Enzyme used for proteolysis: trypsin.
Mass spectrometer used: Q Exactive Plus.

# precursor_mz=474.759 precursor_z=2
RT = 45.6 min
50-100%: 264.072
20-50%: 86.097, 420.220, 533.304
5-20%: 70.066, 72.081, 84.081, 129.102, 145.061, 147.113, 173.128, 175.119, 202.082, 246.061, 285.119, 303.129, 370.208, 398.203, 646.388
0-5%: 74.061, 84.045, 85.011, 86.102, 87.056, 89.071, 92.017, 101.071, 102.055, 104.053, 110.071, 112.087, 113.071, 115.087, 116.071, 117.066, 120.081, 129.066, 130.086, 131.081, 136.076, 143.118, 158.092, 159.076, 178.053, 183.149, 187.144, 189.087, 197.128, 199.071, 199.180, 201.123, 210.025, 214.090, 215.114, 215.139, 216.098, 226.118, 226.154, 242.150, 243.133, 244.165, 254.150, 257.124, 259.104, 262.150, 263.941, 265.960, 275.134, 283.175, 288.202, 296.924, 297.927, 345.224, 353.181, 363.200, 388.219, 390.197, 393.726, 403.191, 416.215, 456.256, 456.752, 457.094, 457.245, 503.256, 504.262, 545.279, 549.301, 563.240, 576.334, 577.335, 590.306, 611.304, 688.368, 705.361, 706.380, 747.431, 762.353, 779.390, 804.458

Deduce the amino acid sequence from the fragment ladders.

The precursor at m/z 474.759 with charge 2+ has a neutral mass of 947.503 Da.

Starting from water plus a proton (19.018), the y series reads from the C-terminus:
y1 175.119: +156.101 = R
y2 262.150: +87.031 = S
y3 363.200: +101.050 = T
y4 420.220: +57.020 = G
y5 533.304: +113.084 = L/I
y6 646.388: +113.084 = L/I
y7 747.431: +101.043 = T
y8 804.458: +57.027 = G
End of the y ladder to MH+: 144.05 = maybe G + S; order not shown

b ladder (N-terminus first), start = proton (1.007):
b2 145.061: +144.054 = maybe G + S; order not shown
b3 202.082: +57.021 = G
b4 303.129: +101.047 = T
b5 416.215: +113.086 = L/I

From these steps alone: [gap 144.054]GTLLGTSR. Any L could be I.

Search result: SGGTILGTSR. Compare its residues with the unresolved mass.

SG weighs 144.053, for the gap of 144.054.
Its calculated mass is 947.504 Da, and the precursor gives 947.503.

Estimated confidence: 99%
Assignments: {"175.12": "y1", "262.15": "y2", "363.20": "y3", "420.22": "y4", "533.30": "y5", "646.39": "y6", "747.43": "y7", "804.46": "y8", "145.06": "b2", "202.08": "b3", "303.13": "b4", "416.22": "b5", "158.09": "y1-NH3", "403.19": "y4-NH3", "393.73": "y8-H2O 2+", "285.12": "b4-H2O", "398.20": "b5-H2O", "117.07": "a2", "275.13": "a4", "388.22": "a5", "216.10": "internal GGT", "74.06": "T immonium", "86.10": "L/I immonium", "112.09": "R-NH3 immonium"}